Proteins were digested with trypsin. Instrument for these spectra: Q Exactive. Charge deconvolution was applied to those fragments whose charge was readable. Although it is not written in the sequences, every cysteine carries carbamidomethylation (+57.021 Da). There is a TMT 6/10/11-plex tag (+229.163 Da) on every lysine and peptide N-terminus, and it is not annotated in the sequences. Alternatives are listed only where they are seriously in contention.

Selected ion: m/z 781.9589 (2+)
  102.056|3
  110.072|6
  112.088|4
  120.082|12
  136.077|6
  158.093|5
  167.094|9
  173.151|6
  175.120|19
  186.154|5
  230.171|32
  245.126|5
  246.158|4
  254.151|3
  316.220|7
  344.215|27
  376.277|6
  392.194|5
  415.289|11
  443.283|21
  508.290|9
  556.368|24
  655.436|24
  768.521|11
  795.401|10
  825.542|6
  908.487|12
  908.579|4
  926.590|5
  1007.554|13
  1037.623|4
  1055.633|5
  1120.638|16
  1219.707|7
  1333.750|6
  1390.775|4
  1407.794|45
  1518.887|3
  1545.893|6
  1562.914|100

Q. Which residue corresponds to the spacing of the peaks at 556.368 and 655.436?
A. The difference is 99.068, which corresponds to valine (V), residue mass 99.068.

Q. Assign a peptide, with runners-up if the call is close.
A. NVLVIGTEVFSR (secure, 99%)

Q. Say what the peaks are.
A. 102.06 is imm(E), 112.09 is imm(R-NH3), 120.08 is imm(F), 158.09 is y1-NH3, 175.12 is y1, 230.17 is tag ion, 245.13 is y2-NH3, 316.22 is a1, 344.22 is b1, 392.19 is y3-NH3, 415.29 is a2, 443.28 is b2, 508.29 is y4, 556.37 is b3, 655.44 is b4, 768.52 is b5, 795.40 is y7, 825.54 is b6, 908.49 is y8, 908.58 is b7-H2O, 926.59 is b7, 1007.55 is y9, 1037.62 is b8-H2O, 1055.63 is b8, 1120.64 is y10, 1219.71 is y11, 1562.91 is parent

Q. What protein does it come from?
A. Beta-ketoacyl-[acyl-carrier-protein] synthase III (fabH, Q0K8L9), residues 141 to 152.

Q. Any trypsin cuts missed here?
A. Missed cleavages: none.

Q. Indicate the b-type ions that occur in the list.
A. b1, b2, b3, b4, b5, b6, b7 and b8.